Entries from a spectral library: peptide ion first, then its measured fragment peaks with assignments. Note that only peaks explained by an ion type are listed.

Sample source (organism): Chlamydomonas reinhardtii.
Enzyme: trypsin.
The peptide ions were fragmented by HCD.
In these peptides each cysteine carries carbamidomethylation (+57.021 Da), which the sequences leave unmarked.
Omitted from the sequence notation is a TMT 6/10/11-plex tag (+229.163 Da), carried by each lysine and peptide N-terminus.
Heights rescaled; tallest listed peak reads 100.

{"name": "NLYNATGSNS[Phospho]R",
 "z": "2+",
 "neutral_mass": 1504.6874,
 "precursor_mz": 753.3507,
 "mz_array": [112.087, 136.075, 158.092, 175.118, 230.169, 244.139, 316.217, 344.212, 358.183, 429.301, 457.295, 502.235, 592.365, 603.284, 620.358, 674.319, 704.360, 706.407, 734.400, 777.443, 788.359, 805.438, 906.485, 945.499, 951.425, 963.506, 1022.539, 1032.527, 1050.540, 1064.510, 1164.578],
 "intensity_array": [5, 3, 5, 11, 27, 3, 9, 33, 3, 13, 22, 4, 4, 5, 15, 6, 100, 1, 18, 3, 9, 12, 7, 3, 15, 4, 3, 3, 3, 11, 5],
 "assignment": ["imm(R-NH3)", "imm(Y)", "y1-NH3", "y1", "intact tag", "y2-H3PO4", "a1", "b1", "y3-H3PO4", "a2", "b2", "y5-H3PO4", "a3", "y6-H3PO4", "b3", "y7-H3PO4", "precursor-H3PO4^2", "a4", "b4", "a5", "y8-H3PO4", "b5", "b6", "b7-H2O", "y9-H3PO4", "b7", "a8", "b8-H2O", "b8", "y10-H3PO4", "b9"]}
Estimated confidence: 0.99

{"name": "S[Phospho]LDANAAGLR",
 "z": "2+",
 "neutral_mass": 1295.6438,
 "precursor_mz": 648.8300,
 "mz_array": [112.086, 158.092, 175.118, 230.169, 271.175, 328.196, 345.223, 397.167, 416.258, 487.296, 527.300, 584.314, 599.838, 625.277, 672.376, 712.380, 783.418, 787.400, 900.484, 911.474],
 "intensity_array": [8, 20, 64, 87, 9, 14, 4, 8, 6, 5, 25, 5, 100, 4, 82, 13, 12, 17, 18, 16],
 "assignment": ["imm(R-NH3)", "y1-NH3", "y1", "intact tag", "y2-NH3", "y3-NH3", "y3", "b1", "y4", "y5", "b3-H3PO4", "y6-NH3", "precursor-H3PO4^2", "b3", "y7", "b5-H3PO4", "b6-H3PO4", "y8", "y9", "b8-H3PO4"]}
Estimated confidence: 0.99

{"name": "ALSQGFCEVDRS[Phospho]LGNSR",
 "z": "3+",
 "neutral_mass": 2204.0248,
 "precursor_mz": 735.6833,
 "mz_array": [120.080, 133.042, 158.091, 175.118, 230.169, 273.211, 301.205, 386.212, 414.290, 433.214, 473.326, 501.323, 546.298, 615.315, 629.380, 686.399, 703.018, 833.468],
 "intensity_array": [57, 24, 19, 59, 100, 26, 37, 40, 28, 20, 15, 18, 18, 28, 19, 61, 56, 27],
 "assignment": ["imm(F)", "imm(C(cam))", "y1-NH3", "y1", "intact tag", "a1", "b1", "y7-H3PO4^2", "b2", "y4", "a3", "b3", "y5", "y6-H3PO4", "b4", "b5", "precursor-H3PO4^3", "b6"]}
Estimated confidence: 0.98

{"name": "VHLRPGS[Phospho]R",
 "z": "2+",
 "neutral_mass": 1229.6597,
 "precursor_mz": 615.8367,
 "mz_array": [110.071, 112.087, 157.108, 175.118, 230.169, 244.140, 301.242, 329.237, 359.729, 368.244, 398.213, 402.731, 445.280, 466.296, 479.793, 566.846, 579.380, 667.397, 718.453, 735.481, 804.455, 889.552],
 "intensity_array": [2, 4, 2, 6, 15, 2, 8, 11, 2, 5, 8, 3, 3, 8, 4, 100, 4, 2, 9, 4, 4, 2],
 "assignment": ["imm(H)", "imm(R-NH3)", "y1-H2O", "y1", "intact tag", "y2-H3PO4", "a1", "b1", "b4-NH3^2", "b4^2", "y4-H3PO4", "y7-H3PO4^2", "b6^2", "b2", "b7-H3PO4^2", "precursor-H3PO4^2", "b3", "y6-H3PO4", "b4-NH3", "b4", "y7-H3PO4", "b6"]}
Estimated confidence: 0.99

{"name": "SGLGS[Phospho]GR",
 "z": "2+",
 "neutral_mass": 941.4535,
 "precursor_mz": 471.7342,
 "mz_array": [112.087, 158.092, 175.118, 230.169, 232.139, 289.205, 317.201, 374.222, 422.743, 459.310, 487.305, 528.286, 544.327, 613.351, 670.373],
 "intensity_array": [4, 11, 10, 11, 4, 2, 3, 7, 100, 5, 8, 3, 3, 3, 5],
 "assignment": ["imm(R-NH3)", "y1-NH3", "y1", "intact tag", "y2", "a1", "b1", "b2", "precursor-H3PO4^2", "a3", "b3", "y6-H3PO4", "b4", "b5-H3PO4", "b6-H3PO4"]}
Estimated confidence: 0.99